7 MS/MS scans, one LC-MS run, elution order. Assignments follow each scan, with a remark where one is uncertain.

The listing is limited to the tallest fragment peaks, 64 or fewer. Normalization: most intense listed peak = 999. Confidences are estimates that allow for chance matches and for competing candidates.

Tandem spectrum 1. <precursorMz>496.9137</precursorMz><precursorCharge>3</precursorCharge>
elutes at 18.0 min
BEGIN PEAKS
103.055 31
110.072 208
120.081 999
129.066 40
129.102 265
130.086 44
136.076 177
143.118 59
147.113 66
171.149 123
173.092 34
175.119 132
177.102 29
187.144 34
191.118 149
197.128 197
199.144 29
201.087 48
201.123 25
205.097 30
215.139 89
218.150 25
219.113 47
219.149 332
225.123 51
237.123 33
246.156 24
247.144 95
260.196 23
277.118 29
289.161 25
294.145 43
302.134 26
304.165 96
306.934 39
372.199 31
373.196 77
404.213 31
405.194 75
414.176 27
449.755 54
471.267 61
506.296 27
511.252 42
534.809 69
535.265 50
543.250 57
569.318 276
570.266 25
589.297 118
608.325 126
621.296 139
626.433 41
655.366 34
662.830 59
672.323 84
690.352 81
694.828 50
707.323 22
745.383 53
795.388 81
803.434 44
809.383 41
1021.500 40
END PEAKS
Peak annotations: 175.119 y1 +R, 289.161 y2 +N, 535.265 y4 +VM(ox), 672.323 y5 +H, 809.383 y6 +H, 405.194 y6(2+), 543.250 y8(2+) +FE, 621.296 y10(2+) +GV, 694.828 y11(2+) +F, 247.144 b2 +VF, 304.165 b3 +G, 372.199 y3-CH4SO, 471.267 y4-CH4SO, 608.325 y5-CH4SO, 745.383 y6-CH4SO, 373.196 y6-CH4SO(2+), 1021.500 y8-CH4SO, 511.252 y8-CH4SO(2+), 589.297 y10-CH4SO(2+), 662.830 y11-CH4SO(2+), 219.149 a2, 177.102 int(FG-CO), 205.097 int(FG), 277.118 int(FE), 414.176 int(FEH), 110.072 imm(H), 120.081 imm(F)
Sequence: VFGVFEHHVM(ox)NR picked at isotope +1
Est. probability: 99%
Could also be: none in contention

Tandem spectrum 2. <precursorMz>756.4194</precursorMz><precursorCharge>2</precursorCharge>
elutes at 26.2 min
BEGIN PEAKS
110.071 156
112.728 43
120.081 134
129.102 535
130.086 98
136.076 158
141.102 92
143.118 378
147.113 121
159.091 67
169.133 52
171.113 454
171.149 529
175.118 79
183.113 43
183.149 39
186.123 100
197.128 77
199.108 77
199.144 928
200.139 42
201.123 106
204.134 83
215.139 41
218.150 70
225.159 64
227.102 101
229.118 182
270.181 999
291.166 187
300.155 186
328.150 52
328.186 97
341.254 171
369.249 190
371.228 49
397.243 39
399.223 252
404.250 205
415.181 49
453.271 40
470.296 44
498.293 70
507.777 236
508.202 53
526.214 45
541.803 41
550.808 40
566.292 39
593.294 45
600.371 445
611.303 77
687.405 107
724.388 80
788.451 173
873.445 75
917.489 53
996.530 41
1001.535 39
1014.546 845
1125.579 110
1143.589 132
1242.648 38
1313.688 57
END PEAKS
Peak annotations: none made
Sequence: not identified

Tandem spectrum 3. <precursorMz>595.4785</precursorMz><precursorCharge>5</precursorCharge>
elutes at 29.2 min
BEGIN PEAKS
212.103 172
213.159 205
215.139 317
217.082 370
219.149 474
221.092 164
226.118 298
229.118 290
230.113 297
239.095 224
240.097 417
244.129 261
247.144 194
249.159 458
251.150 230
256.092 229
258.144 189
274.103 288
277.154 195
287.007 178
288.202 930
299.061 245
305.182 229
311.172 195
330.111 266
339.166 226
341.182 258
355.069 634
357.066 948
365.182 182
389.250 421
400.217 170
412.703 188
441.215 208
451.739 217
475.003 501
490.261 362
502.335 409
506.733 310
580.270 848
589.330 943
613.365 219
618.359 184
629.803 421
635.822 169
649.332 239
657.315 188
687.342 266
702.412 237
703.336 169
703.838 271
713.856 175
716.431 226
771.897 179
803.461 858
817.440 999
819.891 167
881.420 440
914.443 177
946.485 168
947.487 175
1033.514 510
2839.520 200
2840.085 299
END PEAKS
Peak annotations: 305.182 y3 +SAK, 687.342 y7, 412.703 y8(2+) +H, 881.420 y9 +G, 441.215 y9(2+), 506.733 y10(2+) +M, 580.270 y11(2+) +F, 629.803 y12(2+) +V, 703.336 y13(2+) +F, 230.113 b3 +TAG, 212.103 b3-H2O, 703.838 y13(2+) isotope
Sequence: TAGYDSLDAAKEDGTAFVFMGHGTSHSAK picked at isotope +2
Est. probability: 90%
Could also be: none in contention

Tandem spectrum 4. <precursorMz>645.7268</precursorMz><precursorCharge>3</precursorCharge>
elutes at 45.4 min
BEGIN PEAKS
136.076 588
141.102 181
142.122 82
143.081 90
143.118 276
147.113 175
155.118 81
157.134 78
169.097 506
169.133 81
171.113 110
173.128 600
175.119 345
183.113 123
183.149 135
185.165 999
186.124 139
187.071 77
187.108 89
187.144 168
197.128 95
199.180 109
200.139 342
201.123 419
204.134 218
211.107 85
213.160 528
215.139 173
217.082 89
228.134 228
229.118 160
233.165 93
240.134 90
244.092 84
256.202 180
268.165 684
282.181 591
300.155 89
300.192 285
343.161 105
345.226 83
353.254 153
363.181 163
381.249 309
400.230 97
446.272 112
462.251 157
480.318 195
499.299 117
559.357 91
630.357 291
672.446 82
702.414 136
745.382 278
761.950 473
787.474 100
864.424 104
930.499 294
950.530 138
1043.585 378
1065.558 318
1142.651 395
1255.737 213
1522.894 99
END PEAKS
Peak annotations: 175.119 y1 +R, 345.226 y3 +VA, 630.357 y6 +GVE, 745.382 y7 +D, 930.499 y8 +K(cam), 1043.585 y9 +L, 1142.651 y10 +V, 1255.737 y11 +I, 1522.894 y14 +PAV, 761.950 y14(2+), 213.160 b2 +IV, 300.192 b3 +S, 282.181 b3-H2O, 185.165 a2, 268.165 int(PAV), 300.155 int(EVA), 381.249 int(IPAV), 480.318 int(PAVIV)
Sequence: IVSIPAVIVLK(cam)DGVEVAR
Est. probability: 90%
Could also be: none in contention

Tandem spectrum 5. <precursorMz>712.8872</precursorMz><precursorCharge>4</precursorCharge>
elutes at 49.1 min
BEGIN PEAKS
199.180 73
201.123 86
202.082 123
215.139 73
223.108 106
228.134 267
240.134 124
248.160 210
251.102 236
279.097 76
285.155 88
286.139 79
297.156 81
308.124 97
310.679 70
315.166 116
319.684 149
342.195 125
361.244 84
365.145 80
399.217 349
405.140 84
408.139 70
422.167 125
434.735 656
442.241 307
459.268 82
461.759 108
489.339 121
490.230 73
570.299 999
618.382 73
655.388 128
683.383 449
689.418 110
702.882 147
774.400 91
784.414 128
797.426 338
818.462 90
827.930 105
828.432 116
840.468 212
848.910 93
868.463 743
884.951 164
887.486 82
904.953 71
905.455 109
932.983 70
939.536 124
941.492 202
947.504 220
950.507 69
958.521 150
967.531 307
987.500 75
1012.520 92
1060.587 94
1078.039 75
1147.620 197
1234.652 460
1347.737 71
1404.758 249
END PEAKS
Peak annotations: 248.160 y2 +TK, 361.244 y3 +I, 489.339 y4 +K, 618.382 y5 +E, 689.418 y6 +A, 818.462 y7 +E, 947.504 y8 +E, 1060.587 y9 +I, 1147.620 y10 +S, 1234.652 y11 +S, 1347.737 y12 +I, 1404.758 y13 +G, 702.882 y13(2+), 784.414 y14(2+) +Y, 827.930 y15(2+) +S, 884.951 y16(2+) +N, 941.492 y17(2+) +L, 442.241 b3 +(cam)-RID, 570.299 b4 +Q, 683.383 b5 +I, 342.195 b5(2+), 797.426 b6 +N, 399.217 b6(2+), 868.463 b7 +A, 434.735 b7(2+), 967.531 b8 +V, 932.983 y17-NH3(2+), 950.507 b8-NH3, 655.388 a5, 840.468 a7, 939.536 a8, 201.123 int(IS), 202.082 int(NS), 215.139 int(IT), 223.108 int(SY-CO), 228.134 int(IN), 251.102 int(SY), 285.155 int(NAV), 297.156 int(LNS-H2O), 308.124 int(SYG), 315.166 int(LNS), 365.145 int(NSY), 422.167 int(NSYG), 828.432 y15(2+) isotope
Sequence: (cam)-RIDQINAVLNSYGISSIEEAEKITK
Est. probability: 65%
Could also be: none in contention

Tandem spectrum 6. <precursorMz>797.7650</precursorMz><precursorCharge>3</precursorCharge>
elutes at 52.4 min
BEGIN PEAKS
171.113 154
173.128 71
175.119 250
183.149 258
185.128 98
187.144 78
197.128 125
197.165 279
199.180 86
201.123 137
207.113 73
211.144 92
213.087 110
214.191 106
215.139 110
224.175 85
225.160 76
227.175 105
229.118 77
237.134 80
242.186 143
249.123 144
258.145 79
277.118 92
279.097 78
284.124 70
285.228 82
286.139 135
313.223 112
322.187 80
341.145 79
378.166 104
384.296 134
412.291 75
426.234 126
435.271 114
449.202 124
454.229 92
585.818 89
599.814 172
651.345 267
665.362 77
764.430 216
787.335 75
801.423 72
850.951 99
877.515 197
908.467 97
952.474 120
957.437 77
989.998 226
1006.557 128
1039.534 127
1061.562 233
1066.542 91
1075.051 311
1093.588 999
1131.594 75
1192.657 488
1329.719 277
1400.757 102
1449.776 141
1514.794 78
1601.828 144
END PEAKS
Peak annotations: 175.119 y1 +R, 322.187 y2 +F, 435.271 y3 +I, 651.345 y5 +SE, 764.430 y6 +I, 877.515 y7 +L, 1006.557 y8 +E, 1093.588 y9 +S, 1192.657 y10 +V, 1329.719 y11 +H, 665.362 y11(2+), 1400.757 y12 +A, 1514.794 y13 +N, 1601.828 y14 +S, 801.423 y14(2+), 850.951 y15(2+) +V, 908.467 y16(2+) +D, 989.998 y17(2+) +Y, 1039.534 y18(2+) +V, 1075.051 y19(2+) +A, 1131.594 y20(2+) +I, 242.186 b2 +KI, 313.223 b3 +A, 412.291 b4 +V, 1061.562 b10, 599.814 b11(2+) +H, 1066.542 y19-NH3(2+), 224.175 b2-H2O, 225.160 b2-NH3, 214.191 a2, 285.228 a3, 384.296 a4, 171.113 int(AV), 173.128 int(IS-CO), 185.128 int(IA), 199.180 int(LI-CO), 201.123 int(IS), 227.175 int(LI), 237.134 int(HV), 279.097 int(YD), 378.166 int(VYD), 449.202 int(AVYD)
Sequence: KIAVYDVSNAHVSELISEIFR picked at isotope +1
Est. probability: 99%
Could also be: none in contention

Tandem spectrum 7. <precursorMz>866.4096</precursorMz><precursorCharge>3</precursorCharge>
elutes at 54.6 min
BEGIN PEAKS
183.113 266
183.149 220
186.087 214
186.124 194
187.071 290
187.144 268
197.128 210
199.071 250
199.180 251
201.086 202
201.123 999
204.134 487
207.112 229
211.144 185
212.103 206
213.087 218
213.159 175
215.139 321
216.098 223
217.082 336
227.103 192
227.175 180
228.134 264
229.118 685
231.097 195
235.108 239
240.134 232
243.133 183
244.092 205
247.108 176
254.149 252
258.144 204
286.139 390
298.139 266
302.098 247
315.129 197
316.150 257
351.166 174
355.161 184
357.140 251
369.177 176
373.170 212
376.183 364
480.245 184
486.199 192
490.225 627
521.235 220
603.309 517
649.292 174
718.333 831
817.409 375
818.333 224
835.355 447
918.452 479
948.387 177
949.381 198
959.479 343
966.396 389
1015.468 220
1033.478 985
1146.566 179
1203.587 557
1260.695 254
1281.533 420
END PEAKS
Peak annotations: 204.134 y2 +GK, 376.183 y4 +GN(deam), 490.225 y5 +N, 603.309 y6 +L, 718.333 y7 +D, 817.409 y8 +V, 918.452 y9 +T, 1033.478 y10 +D, 1146.566 y11 +L, 1203.587 y12 +G, 216.098 b2 +QS, 521.235 b5 +GTF, 649.292 b6 +Q, 835.355 b8 +GE, 966.396 b9 +M, 1281.533 b12 +ISD, 186.124 y2-H2O, 1015.468 y10-H2O, 199.071 b2-NH3, 357.140 b4-NH3, 818.333 b8-NH3, 948.387 b9-H2O, 183.113 int(IS-H2O), 186.087 int(QG), 187.071 int(GE), 201.123 int(IS), 217.082 int(DT), 228.134 int(LN), 229.118 int(DL), 286.139 int(DLG), 298.139 int(ISD-H2O), 315.129 int(QGE), 316.150 int(ISD), 373.170 int(SDLG)
Sequence: QSGTFQGEMISDLGLDTVDLNGN(deam)GK
Est. probability: 98%
Could also be: none in contention

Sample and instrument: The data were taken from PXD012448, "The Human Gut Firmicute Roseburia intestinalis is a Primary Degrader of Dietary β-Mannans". The sample was sourced from Roseburia intestinalis L1-82. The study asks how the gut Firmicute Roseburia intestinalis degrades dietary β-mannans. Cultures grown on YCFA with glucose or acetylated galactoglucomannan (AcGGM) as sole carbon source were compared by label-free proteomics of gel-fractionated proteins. Sample conditions: strain: L1-82; genome: PRJNA30005; medium: YCFA with 0.5% glucose; time: mid-exponential phase. Digestion of the proteins employed trypsin. Instrument: Q Exactive; fragmentation: HCD.